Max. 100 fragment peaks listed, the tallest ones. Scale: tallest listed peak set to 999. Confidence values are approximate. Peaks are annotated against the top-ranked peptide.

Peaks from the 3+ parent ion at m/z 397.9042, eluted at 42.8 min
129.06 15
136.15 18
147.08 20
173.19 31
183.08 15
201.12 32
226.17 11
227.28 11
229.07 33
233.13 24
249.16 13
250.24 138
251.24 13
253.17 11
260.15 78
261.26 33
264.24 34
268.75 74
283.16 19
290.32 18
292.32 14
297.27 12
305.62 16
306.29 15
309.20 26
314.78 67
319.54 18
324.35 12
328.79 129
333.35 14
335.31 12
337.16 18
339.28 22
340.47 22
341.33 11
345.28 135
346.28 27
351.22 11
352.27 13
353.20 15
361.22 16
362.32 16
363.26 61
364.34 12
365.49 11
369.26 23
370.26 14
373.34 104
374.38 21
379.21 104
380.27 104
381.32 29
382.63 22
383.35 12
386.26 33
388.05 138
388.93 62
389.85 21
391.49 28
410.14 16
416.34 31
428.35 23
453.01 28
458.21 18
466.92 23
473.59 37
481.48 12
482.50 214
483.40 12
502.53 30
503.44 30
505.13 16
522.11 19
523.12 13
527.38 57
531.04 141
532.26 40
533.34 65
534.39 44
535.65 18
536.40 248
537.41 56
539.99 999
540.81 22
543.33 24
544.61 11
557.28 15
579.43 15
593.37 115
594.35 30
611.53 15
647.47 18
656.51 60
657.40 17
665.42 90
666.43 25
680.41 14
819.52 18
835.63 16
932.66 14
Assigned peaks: 147.08 is y1 +K, 260.15 is y2 +L, 373.34 is y3 +L, 536.40 is y4 +Y, 268.75 is y4²⁺, 665.42 is y5 +E, 482.50 is y8²⁺ +KAV, 539.99 is y9²⁺ +D, 229.07 is b2 +LD, 428.35 is b4 +KA, 527.38 is b5 +V, 264.24 is b5²⁺, 656.51 is b6 +E, 328.79 is b6²⁺, 466.92 is b8²⁺ +YL, 531.04 is y9-H2O²⁺, 339.28 is b3-H2O, 201.12 is a2, 374.38 is y3 isotope, 537.41 is y4 isotope, 657.40 is b6 isotope, 666.43 is y5 isotope
Peptide: LDKAVEYLLK, high
Modified residues: none
Formula: C56H94N12O16
Error: -0.3 ppm
Matched intensity: 52%
Backbone bonds with an ion: 8 of 9
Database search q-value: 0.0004
Precursor neutral mass: 1190.691 Da

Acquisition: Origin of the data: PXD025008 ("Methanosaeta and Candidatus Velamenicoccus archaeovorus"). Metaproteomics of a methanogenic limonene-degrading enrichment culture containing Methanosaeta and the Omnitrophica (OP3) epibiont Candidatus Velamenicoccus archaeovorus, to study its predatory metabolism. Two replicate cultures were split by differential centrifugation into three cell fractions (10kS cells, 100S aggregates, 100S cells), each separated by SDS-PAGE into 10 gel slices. Experimental condition: run type: fraction series; organism: Methanosaeta and Candidatus Velamenicoccus archaeovorus (enrichment culture); material: cells; medium: methanogenic medium with limonene as carbon source; fraction: gel slice 10. The peptides result from digestion with trypsin. These are CID spectra acquired on LTQ Orbitrap Velos. Fragment tolerance: 0.5 m/z.